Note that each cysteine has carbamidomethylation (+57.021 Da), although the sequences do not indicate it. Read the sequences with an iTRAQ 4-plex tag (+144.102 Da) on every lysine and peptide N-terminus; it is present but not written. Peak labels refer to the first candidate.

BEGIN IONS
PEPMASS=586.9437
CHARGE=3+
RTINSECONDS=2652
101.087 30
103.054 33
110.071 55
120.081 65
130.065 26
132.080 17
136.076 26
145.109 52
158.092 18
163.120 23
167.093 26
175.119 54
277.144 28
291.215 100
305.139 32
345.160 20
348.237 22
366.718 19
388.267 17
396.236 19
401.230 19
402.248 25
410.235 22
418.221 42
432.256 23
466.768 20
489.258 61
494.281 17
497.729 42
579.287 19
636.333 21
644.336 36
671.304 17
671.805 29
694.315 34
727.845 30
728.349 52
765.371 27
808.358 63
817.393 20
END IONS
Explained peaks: y1 (175.119) | y3 (494.281) | y7++ (497.729) | y10++ (671.304) | y11++ (727.845) | b1 (305.139) | b2 (418.221) | b3 (489.258) | b4 (636.333) | b5 (765.371) | y1-NH3 (158.092) | y6-NH3 (817.393) | a1 (277.144) | imm. F (120.081) | imm. Y (136.076) | cleaved tag (145.109) | y11++ 13C (728.349)
Match: CLAFECPENYRR
Reliability: firm, 99%
Alternative assignments: nothing close
Modified residues: only the fixed ones
Formula: C72[13C]3H115N22[15N]O22S2
Intensity explained: 46%
Bonds covered: 7 of 11
Residues whose order the peaks leave open: C6-N9, Y10-R11

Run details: The sample was taken from Homo sapiens. Conditions of this sample: material: brain vessel tissue; groups in itraq mix: control and three intracranial aneurysm subgroups (pooled). The sample was digested using trypsin. Fragment spectra were generated by HCD and measured on LTQ Orbitrap.